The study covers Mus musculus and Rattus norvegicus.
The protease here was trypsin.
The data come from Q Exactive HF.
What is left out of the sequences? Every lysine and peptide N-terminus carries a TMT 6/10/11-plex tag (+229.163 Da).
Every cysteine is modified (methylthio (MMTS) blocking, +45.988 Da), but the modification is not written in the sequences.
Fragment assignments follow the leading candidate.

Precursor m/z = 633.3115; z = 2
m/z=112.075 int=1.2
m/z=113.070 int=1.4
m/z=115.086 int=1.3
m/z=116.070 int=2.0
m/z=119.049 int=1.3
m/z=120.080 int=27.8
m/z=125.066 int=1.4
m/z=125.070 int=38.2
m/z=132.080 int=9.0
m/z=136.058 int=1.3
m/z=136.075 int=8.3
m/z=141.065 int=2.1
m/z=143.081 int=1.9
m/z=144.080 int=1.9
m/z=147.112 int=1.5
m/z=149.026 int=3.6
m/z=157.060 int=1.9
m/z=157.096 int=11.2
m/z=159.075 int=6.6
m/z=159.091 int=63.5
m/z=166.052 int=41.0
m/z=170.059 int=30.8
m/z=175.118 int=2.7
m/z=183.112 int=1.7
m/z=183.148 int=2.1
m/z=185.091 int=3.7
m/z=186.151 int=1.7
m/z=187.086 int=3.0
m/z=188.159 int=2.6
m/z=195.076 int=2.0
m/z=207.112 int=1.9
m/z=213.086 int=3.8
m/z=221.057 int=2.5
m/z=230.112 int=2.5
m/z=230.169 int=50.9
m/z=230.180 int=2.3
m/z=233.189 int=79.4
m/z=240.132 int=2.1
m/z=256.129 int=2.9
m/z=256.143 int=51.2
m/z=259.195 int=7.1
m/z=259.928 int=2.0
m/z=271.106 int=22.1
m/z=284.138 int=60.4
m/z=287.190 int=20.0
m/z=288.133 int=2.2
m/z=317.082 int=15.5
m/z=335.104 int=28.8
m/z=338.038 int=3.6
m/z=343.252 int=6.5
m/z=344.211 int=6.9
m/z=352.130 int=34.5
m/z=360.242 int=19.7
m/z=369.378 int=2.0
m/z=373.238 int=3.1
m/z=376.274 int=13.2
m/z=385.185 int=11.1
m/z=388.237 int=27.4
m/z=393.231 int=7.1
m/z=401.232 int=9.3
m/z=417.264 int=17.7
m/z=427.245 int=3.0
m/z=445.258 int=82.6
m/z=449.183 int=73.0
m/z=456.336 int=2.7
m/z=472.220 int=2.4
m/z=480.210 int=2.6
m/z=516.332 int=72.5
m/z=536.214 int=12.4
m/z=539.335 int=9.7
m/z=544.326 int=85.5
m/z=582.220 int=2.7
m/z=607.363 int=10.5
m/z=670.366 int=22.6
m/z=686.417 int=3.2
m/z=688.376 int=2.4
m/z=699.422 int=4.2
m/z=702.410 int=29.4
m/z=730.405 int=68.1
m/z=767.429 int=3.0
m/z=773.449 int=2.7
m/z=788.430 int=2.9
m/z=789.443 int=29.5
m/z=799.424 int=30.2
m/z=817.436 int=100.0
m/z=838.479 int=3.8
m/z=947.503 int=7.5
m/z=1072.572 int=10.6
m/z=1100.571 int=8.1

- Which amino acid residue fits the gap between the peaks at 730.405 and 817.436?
  gap=87.031; residue=serine (S); residue mass=87.032

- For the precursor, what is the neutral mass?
  Neutral mass = 2 × (m/z − 1.00728) = 1264.608 Da.

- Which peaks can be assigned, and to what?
  141.07  int TG-H2O
157.10  int GV
159.08  int TG
159.09  imm W
166.05  y1
185.09  int SP
230.17  cleaved tag
256.14  int PW-CO
259.20  a1
284.14  int PW
287.19  b1
288.13  y2-CH4SO
352.13  y2
360.24  a2
385.19  y3-CH4SO
388.24  b2
417.26  a3
427.25  b3-H2O
445.26  b3
449.18  y3
516.33  a4
536.21  y4
544.33  b4
702.41  a5
730.41  b5
789.44  a6
799.42  b6-H2O
817.44  b6
1072.57  a8
1100.57  b8

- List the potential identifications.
    GTGVWSPWM[+15.9949]: 99%

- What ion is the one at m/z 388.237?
  The ion at m/z 388.237 is b2, corresponding to the first 2 residues (GT), charge 1+.

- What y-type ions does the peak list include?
  y1, y2, y3 and y4.

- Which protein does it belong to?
  Arylsulfatase B (Arsb, P50430, Rattus norvegicus), residues 520 to 528.